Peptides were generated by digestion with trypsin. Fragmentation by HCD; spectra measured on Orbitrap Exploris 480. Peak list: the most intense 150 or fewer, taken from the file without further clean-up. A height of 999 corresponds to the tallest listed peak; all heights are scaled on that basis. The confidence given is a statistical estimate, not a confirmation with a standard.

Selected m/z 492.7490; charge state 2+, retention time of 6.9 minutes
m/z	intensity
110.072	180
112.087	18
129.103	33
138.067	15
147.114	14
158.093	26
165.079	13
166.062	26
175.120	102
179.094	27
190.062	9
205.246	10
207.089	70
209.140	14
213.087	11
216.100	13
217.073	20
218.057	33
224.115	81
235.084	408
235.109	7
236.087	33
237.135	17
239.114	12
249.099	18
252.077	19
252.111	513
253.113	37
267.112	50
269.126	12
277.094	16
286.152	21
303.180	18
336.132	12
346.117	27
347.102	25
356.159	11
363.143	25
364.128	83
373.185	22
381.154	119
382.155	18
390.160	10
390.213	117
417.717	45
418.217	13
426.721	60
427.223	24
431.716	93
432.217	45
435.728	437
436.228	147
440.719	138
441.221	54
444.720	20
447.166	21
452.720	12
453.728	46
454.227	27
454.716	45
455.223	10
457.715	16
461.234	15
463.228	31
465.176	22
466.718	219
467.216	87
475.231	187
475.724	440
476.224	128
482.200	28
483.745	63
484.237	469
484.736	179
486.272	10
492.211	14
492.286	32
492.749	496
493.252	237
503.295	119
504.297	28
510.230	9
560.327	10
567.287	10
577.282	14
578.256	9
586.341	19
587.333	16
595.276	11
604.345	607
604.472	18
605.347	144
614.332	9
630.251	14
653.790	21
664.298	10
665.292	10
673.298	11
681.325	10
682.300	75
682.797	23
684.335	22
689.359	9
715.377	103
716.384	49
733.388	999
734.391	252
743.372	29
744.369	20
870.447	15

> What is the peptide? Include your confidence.
NHETLSQR (firm, 99%)

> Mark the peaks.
[(175.120, "y1 +R"), (303.180, "y2 +Q"), (390.213, "y3 +S"), (503.295, "y4 +L"), (604.345, "y5 +T"), (733.388, "y6 +E"), (870.447, "y7 +H"), (435.728, "y7^2+"), (252.111, "b2 +NH"), (381.154, "b3 +E"), (482.200, "b4 +T"), (158.093, "y1-17"), (286.152, "y2-17"), (373.185, "y3-17"), (486.272, "y4-17"), (715.377, "y6-18"), (426.721, "y7-18^2+"), (235.084, "b2-17"), (363.143, "b3-18"), (364.128, "b3-17"), (465.176, "b4-17"), (577.282, "b5-18"), (578.256, "b5-17"), (665.292, "b6-17"), (224.115, "a2"), (483.745, "parent-18^2+"), (484.237, "parent-17^2+"), (492.749, "parent^2+"), (216.100, "SQ internal"), (239.114, "HE-28 internal"), (249.099, "HE-18 internal"), (267.112, "HE internal"), (110.072, "H immonium"), (112.087, "R-17 immonium"), (236.087, "b2-17 13C"), (253.113, "b2 13C"), (382.155, "b3 13C"), (427.223, "y7-18^2+ 13C"), (436.228, "y7^2+ 13C"), (484.736, "parent-17^2+ 13C"), (493.252, "parent^2+ 13C"), (504.297, "y4 13C"), (605.347, "y5 13C"), (716.384, "y6-18 13C"), (734.391, "y6 13C")]

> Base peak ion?
m/z 733.388 is assigned as y6, that is, the last 6 residues (ETLSQR), charge 1+.

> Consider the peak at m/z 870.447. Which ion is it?
It is y7 at m/z 870.447: the last 7 residues (HETLSQR), charge 1+.

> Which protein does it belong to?
DNA gyrase subunit B (gyrB, A0A1M6D121, Desulfofundulus thermosubterraneus), residues 186 to 193.